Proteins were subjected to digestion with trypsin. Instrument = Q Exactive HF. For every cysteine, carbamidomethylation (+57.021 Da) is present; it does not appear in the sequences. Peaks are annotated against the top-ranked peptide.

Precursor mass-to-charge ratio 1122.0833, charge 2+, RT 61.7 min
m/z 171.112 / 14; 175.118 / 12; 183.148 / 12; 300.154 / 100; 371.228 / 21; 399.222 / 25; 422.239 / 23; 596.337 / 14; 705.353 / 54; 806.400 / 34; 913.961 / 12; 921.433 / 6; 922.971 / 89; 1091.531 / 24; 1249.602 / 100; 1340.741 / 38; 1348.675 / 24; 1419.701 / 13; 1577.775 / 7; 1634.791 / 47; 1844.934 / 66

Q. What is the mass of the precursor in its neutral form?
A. Mass (neutral) 2242.152 Da, computed as (m/z − 1.00728) × 2.

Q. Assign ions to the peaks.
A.
| m/z | ion |
|---|---|
| 422.239 | y4 |
| 705.353 | y7 |
| 806.400 | y8 |
| 921.433 | y9 |
| 1091.531 | y11 |
| 1249.602 | y13 |
| 1348.675 | y14 |
| 1419.701 | y15 |
| 1577.775 | y17 |
| 1634.791 | y18 |
| 1844.934 | y20 |
| 922.971 | y20 2+ |
| 171.112 | b2 |
| 300.154 | b3 |
| 399.222 | b4 |
| 913.961 | y20-H2O 2+ |
| 371.228 | a4 |

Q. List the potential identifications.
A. LGEVPIGGTAVGTGLN(+0.98)TPADFGAK - 0.98